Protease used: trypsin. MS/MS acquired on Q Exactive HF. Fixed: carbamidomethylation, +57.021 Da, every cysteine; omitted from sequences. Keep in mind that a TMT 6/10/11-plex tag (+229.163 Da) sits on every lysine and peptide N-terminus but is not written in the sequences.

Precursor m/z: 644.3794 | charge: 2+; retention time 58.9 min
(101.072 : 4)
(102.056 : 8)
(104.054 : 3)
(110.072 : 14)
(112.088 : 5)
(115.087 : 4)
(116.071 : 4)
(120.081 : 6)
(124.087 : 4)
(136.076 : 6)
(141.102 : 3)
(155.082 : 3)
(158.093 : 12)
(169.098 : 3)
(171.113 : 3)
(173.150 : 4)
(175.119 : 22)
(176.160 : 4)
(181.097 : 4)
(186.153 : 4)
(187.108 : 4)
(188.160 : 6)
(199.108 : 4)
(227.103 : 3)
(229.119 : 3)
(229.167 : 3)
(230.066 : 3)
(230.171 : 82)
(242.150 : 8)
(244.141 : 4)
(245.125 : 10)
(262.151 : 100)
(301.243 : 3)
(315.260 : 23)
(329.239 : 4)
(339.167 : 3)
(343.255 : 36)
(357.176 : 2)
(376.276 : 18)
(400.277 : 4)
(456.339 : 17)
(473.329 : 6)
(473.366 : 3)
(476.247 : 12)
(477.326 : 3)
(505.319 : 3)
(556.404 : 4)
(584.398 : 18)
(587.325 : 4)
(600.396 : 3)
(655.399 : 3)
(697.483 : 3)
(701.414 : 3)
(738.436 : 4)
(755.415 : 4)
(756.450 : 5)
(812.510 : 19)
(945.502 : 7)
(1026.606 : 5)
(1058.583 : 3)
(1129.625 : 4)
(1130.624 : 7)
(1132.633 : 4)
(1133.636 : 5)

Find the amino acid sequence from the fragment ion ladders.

The precursor at m/z 644.3794, charge 2+, has a neutral mass of 1286.744 Da.

y series, read from the C-terminus, beginning at water plus a proton (19.018):
y1 175.119: +156.101 = R
y2 262.151: +87.032 = S
y4 476.247: +214.096 = possibly D + V
y(n) 945.502: +469.255 = residues left unassigned
Gap from the last y ion to MH+: 342.25 = L/I with the terminal +229.16

b ladder, read from the N-terminal end, beginning with a proton (1.007):
b1 343.255: +342.248 = L/I with the terminal +229.16
b2 456.339: +113.084 = L/I
b3 584.398: +128.059 = Q
b4 697.483: +113.085 = L/I
b5 812.510: +115.027 = D
b7 1026.606: +214.096 = possibly D + V
MH+ minus water minus the last b ion: 243.13 = possibly R + S

Reading, N- to C-terminus: LLQLD(214.096 Da)SR (unresolved stretches are given as masses). L = Leu or Ile.

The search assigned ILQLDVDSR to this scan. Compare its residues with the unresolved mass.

214.096: VD, 214.095 by calculation
Total: 1286.740 Da calculated, 1286.744 Da from the precursor.

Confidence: secure, 99%
Peak labels: y2 (262.151), tag ion (230.171), b1 (343.255), a1 (315.260), y1 (175.119), b5 (812.510), b3 (584.398), b2 (456.339), y4 (476.247), y1-NH3 (158.093), y2-NH3 (245.125), int(LQ) (242.150), y8 (945.502), imm R-NH3 (112.088), b7 (1026.606), y2-H2O (244.141), imm Q (101.072), a3 (556.404), b4 (697.483), int(LD) (229.119), int(QLD) (357.176)